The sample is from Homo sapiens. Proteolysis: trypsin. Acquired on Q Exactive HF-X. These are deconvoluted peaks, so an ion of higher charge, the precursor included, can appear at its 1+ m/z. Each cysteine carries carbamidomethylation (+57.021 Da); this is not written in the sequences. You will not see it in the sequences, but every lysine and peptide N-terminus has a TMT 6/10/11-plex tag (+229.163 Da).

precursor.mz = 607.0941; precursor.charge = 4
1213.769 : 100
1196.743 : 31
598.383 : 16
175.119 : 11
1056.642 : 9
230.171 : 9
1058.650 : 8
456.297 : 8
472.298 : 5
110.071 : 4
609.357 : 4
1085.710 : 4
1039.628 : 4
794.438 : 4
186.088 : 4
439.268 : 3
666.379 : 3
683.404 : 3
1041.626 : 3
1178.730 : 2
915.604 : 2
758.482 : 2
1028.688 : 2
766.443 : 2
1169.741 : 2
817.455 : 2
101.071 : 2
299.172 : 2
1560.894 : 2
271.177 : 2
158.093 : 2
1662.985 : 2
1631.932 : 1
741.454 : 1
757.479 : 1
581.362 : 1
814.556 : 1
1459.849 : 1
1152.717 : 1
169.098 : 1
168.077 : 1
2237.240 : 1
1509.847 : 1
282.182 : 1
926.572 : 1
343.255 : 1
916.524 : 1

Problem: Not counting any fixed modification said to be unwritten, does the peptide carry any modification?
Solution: None.

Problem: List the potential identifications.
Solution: LEHGQATAKDVGSLASVQR, 99%

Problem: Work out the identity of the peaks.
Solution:
175.119 y1
230.171 cleaved tag
472.298 b2
110.071 imm(H)
609.357 b3
794.438 b5
666.379 b4
766.443 a5
817.455 y8
101.071 imm(Q)
1560.894 y13
158.093 y1-NH3
1631.932 y14
581.362 a3
1459.849 y12
1509.847 b10
343.255 b1
916.524 y9

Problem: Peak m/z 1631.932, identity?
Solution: m/z 1631.932 corresponds to y14, i.e. the last 14 residues (ATAKDVGSLASVQR), charge 1+.